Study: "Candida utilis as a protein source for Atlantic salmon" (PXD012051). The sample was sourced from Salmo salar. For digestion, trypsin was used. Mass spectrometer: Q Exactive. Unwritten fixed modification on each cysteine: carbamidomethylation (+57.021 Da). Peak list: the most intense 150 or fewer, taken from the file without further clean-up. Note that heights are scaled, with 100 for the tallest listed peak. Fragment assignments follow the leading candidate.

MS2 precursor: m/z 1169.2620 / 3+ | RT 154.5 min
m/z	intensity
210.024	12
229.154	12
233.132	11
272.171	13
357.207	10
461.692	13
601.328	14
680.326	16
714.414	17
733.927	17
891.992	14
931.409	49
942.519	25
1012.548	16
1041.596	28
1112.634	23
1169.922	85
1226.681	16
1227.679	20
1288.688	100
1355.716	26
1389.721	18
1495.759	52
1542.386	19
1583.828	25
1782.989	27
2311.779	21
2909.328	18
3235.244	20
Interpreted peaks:
272.171	y2
601.328	y5
714.414	y6
942.519	y8
1041.596	y9
1112.634	y10
1226.681	y11
1355.716	y12
1583.828	y14
1782.989	y16
891.992	y16++
1012.548	y18++
357.207	b3
931.409	b8
680.326	internal PPIEDQ
1227.679	y11 iso1
Rank 1: KDLCPDTTPPIEDQIAKEVENAVEVISEIPR (fairly confident)
PTMs: only the fixed ones
Chemical formula: C151H249N39O54S
Monoisotopic mass: 3504.7658 Da
Bond coverage: 13 of 30
Source protein: Uncharacterized protein LOC106573538 (LOC106573538, A0A1S3MLN9)
Measured neutral mass: 3504.764 Da
Residues the ladder does not order: K1-L3, C4-T8, P9-D13, Q14-I15, A16-K17, E18-V19, E24-V25, S27-I29, P30-R31